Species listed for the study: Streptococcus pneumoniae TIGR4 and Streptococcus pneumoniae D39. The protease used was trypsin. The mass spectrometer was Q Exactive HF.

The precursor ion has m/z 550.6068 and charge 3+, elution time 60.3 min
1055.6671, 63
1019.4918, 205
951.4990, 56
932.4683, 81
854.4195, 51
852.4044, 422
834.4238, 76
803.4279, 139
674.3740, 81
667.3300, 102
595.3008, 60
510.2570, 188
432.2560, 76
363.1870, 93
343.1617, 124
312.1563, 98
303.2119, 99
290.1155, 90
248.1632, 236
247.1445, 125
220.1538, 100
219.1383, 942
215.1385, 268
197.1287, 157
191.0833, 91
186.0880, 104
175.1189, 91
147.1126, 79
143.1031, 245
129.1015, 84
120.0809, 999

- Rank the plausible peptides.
  EISMAVSEEELEKR
Confidence: confident

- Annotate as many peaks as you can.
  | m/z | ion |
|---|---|
| 175.1189 | y1 |
| 215.1385 | a2 |
| 290.1155 | internal SMA |
| 303.2119 | y2 |
| 312.1563 | b3-H2O |
| 432.2560 | y3 |
| 510.2570 | y8²⁺ |
| 595.3008 | y10²⁺ |
| 674.3740 | y5 |
| 803.4279 | y6 |
| 932.4683 | y7 |
| 1019.4918 | y8 |